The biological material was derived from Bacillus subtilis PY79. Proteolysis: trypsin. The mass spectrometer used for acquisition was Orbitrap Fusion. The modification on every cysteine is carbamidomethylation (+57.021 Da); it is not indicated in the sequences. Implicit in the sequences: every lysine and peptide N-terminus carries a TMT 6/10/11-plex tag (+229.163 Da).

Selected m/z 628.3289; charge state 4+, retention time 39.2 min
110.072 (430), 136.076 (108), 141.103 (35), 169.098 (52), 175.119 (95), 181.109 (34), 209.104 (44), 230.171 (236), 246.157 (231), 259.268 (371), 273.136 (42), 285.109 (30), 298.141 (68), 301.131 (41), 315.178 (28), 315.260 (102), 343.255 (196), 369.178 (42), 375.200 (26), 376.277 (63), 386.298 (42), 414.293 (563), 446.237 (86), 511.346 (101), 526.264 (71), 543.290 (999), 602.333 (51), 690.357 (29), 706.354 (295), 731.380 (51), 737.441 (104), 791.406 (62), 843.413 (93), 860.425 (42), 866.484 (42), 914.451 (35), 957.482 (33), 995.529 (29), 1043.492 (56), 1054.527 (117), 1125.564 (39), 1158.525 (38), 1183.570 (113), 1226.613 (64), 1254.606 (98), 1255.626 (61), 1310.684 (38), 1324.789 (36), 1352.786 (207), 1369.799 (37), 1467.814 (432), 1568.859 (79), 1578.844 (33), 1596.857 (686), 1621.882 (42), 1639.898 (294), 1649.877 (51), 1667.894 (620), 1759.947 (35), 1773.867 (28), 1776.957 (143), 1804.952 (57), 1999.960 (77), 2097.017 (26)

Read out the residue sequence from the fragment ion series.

Neutral mass 2509.286 Da (precursor m/z 628.3289, 4+).

y series, C-terminal residue first, counted from water plus a proton (19.018):
y1 175.119: +156.101 = R
y2 246.157: +71.038 = A
y3 375.200: +129.043 = E
y4 446.237: +71.037 = A
y5 543.290: +97.053 = P
y6 706.354: +163.064 = Y
y7 843.413: +137.059 = H
y8 914.451: +71.038 = A
y9 1043.492: +129.041 = E
y10 1158.525: +115.033 = a gap consistent with D
y? 1773.867: +615.342 = a gap that this step does not resolve
y? 1999.960: +226.093 = a gap that fits E + P (order open)
y? 2097.017: +97.057 = P
Taking the last y ion from MH+ leaves 413.28 = a gap that fits A + L/I, after taking off the terminal +229.16 (order open)

Series: b; read from: N-terminus; start: a proton (1.007):
b1 343.255: +342.248 = L/I with the terminal +229.16
b2 414.293: +71.038 = A
b3 511.346: +97.053 = P
b5 737.441: +226.095 = a gap that fits E + P (order open)
b6 866.484: +129.043 = E
b7 995.529: +129.045 = E
b8 1352.786: +357.257 = K(+229.16)
b9 1467.814: +115.028 = a gap consistent with D
b10 1596.857: +129.043 = E
b11 1667.894: +71.037 = A
b12 1804.952: +137.058 = H

These steps get as far as LAP{226.095}EEK{115.028}EAHYPAEAR, leaving the gaps open. I and L are not distinguished.

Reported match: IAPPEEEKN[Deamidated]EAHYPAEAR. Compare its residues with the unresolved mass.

- PE: calculated 226.095, observed 226.095
- N[Deamidated]: calculated 115.027, observed 115.028
Whole peptide: calculated 2509.285 Da, measured 2509.286.

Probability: 99%
Ions assigned:
- 110.072: Imm-H
- 136.076: Imm-Y
- 141.103: internal AP-CO
- 169.098: internal AP
- 175.119: y1
- 181.109: internal AH-CO
- 209.104: internal AH
- 230.171: cleaved tag
- 246.157: y2
- 273.136: internal HY-CO
- 298.141: internal PAE
- 301.131: internal HY
- 315.260: a1
- 343.255: b1
- 369.178: internal PAEA
- 375.200: y3
- 386.298: a2
- 414.293: b2
- 446.237: y4
- 511.346: b3
- 526.264: y5-NH3
- 543.290: y5
- 602.333: internal EKN[Deamidated]
- 706.354: y6
- 731.380: internal EEKN[Deamidated]
- 737.441: b5
- 843.413: y7
- 866.484: b6
- 914.451: y8
- 957.482: internal PEEEKN[Deamidated]
- 995.529: b7
- 1043.492: y9
- 1158.525: y10
- 1324.789: a8
- 1352.786: b8
- 1467.814: b9
- 1568.859: a10
- 1578.844: b10-H2O
- 1596.857: b10
- 1639.898: a11
- 1649.877: b11-H2O
- 1667.894: b11
- 1773.867: y13
- 1776.957: a12
- 1804.952: b12
- 1999.960: y15
- 2097.017: y16